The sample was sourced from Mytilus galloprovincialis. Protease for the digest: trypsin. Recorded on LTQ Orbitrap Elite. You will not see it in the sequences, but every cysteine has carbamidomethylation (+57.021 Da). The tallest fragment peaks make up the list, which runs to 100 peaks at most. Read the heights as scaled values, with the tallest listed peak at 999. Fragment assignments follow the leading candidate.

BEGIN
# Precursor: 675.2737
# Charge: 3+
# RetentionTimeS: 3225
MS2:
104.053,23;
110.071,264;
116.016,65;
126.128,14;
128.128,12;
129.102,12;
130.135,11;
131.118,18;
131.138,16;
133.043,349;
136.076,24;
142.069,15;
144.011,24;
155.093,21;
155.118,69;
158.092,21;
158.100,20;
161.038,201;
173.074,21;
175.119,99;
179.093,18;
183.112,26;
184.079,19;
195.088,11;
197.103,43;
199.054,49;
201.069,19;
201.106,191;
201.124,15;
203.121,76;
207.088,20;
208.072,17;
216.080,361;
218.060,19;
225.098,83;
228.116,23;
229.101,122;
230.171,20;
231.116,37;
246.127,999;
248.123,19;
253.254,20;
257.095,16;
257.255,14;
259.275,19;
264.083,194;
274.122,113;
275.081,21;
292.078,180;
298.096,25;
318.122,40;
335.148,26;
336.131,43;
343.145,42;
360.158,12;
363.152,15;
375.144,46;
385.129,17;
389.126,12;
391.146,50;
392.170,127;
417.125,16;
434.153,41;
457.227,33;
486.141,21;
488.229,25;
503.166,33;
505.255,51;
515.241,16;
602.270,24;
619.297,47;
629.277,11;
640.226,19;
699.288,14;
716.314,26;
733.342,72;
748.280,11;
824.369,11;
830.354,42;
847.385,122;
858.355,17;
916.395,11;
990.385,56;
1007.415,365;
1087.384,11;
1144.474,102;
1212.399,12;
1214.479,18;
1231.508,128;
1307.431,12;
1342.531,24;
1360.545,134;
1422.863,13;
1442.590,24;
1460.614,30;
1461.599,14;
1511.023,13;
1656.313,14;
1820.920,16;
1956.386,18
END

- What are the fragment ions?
  175.119 -> y1; 335.148 -> y2; 392.170 -> y3; 505.255 -> y4; 619.297 -> y5; 733.342 -> y6; 847.385 -> y7; 1007.415 -> y8; 1144.474 -> y9; 1231.508 -> y10; 1360.545 -> y11; 274.122 -> b2; 434.153 -> b3; 158.092 -> y1-NH3; 318.122 -> y2-NH3; 375.144 -> y3-NH3; 488.229 -> y4-NH3; 602.270 -> y5-NH3; 716.314 -> y6-NH3; 830.354 -> y7-NH3; 990.385 -> y8-NH3; 1214.479 -> y10-NH3; 1342.531 -> y11-H2O; 1442.590 -> y12-NH3; 133.043 -> a1; 246.127 -> a2; 197.103 -> int SH-CO; 203.121 -> int MV-CO; 207.088 -> int SH-H2O; 218.060 -> int GC; 225.098 -> int SH; 231.116 -> int MV; 264.083 -> int CM-CO; 275.081 -> int CN; 292.078 -> int CM; 298.096 -> int HC; 360.158 -> int MVE; 385.129 -> int SHC; 389.126 -> int CNN; 391.146 -> int CMV; 503.166 -> int CNNN; 104.053 -> imm M; 110.071 -> imm H

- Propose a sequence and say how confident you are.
  CICMVESHCNNNIGCR
ID confidence: 0.99
Competing matches: none

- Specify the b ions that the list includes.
  b2 and b3.

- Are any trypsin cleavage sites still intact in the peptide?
  Zero missed sites.

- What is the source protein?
  lysozyme (MGAL_10B079297, A0A8B6D5E9), residues 544 to 559 (not unique: other genes encoding it, 2).

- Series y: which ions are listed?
  y1, y2, y3, y4, y5, y6, y7, y8, y9, y10 and y11.